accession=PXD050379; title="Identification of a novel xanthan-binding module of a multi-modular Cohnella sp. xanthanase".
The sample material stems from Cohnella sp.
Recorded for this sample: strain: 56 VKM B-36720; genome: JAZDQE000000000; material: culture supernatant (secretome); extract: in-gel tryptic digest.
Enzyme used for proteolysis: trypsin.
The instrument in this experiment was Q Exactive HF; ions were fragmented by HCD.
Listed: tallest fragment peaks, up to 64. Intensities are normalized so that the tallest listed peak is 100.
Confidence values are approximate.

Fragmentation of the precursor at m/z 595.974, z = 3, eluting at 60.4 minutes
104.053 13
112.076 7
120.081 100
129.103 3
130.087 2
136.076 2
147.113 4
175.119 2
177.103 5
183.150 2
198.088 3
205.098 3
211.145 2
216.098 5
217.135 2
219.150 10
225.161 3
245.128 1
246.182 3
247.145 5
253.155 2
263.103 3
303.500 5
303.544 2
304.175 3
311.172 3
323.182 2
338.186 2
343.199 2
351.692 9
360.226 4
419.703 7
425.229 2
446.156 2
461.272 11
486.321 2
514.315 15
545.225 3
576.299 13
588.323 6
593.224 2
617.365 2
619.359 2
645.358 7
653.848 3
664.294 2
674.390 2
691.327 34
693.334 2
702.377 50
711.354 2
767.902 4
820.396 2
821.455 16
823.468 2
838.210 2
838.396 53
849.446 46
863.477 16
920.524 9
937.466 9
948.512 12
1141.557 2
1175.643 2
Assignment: RFPLMGFVFDDTNVK (prob. 0.99)
Mods: none
Chemical formula: C83H124N20O22S
Calculated monoisotopic mass: 1784.8920 Da
Share of listed intensity explained: 86%
Order taken from the database: R1-F2, P3-L4
Annotated peaks: 104.053 imm(M), 120.081 imm(F), 129.103 y1-H2O, 130.087 y1-NH3, 147.113 y1, 177.103 GF-CO internal, 183.150 PL-CO internal, 198.088 TN-H2O internal, 205.098 GF internal, 211.145 PL internal, 216.098 TN internal, 217.135 FP-CO internal, 219.150 FV-CO internal, 245.128 FP internal, 246.182 y2, 247.145 FV internal, 263.103 FD internal, 304.175 b2, 323.182 b5(2+), 343.199 y3-NH3, 351.692 b6(2+), 360.226 y3, 419.703 y7(2+), 425.229 b7(2+), 446.156 DDTN internal, 461.272 y4, 486.321 a4, 514.315 b4, 576.299 y5, 645.358 b5, 691.327 y6, 702.377 b6, 820.396 b14(2+), 821.455 a7, 838.396 y7, 849.446 b7, 920.524 a8, 937.466 y8, 948.512 b8, 1141.557 y10